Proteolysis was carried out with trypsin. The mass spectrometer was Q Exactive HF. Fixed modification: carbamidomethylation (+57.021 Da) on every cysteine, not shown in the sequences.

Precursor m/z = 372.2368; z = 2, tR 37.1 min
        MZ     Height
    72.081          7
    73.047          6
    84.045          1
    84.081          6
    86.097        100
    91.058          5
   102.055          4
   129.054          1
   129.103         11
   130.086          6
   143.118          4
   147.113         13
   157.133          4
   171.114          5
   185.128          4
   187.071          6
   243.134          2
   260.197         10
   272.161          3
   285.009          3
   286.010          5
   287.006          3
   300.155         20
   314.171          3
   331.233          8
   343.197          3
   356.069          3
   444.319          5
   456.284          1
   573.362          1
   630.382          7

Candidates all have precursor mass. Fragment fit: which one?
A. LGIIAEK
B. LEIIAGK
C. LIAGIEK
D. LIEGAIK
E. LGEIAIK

Choose E, LGEIAIK. Matched b and y ions: 4 for A, 3 for B, 2 for C, 4 for D and 8 for E.

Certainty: 0.99
Assigned peaks:
  84.045 imm. E-18
  84.081 imm. K-17
  86.097 imm. L/I
  102.055 imm. E
  129.103 y1-18
  130.086 y1-17
  143.118 a2
  147.113 y1
  157.133 IA-28 internal
  171.114 b2
  185.128 IA internal
  187.071 GE internal
  243.134 EI internal
  260.197 y2
  272.161 a3
  300.155 b3
  314.171 EIA internal
  331.233 y3
  444.319 y4
  573.362 y5
  630.382 y6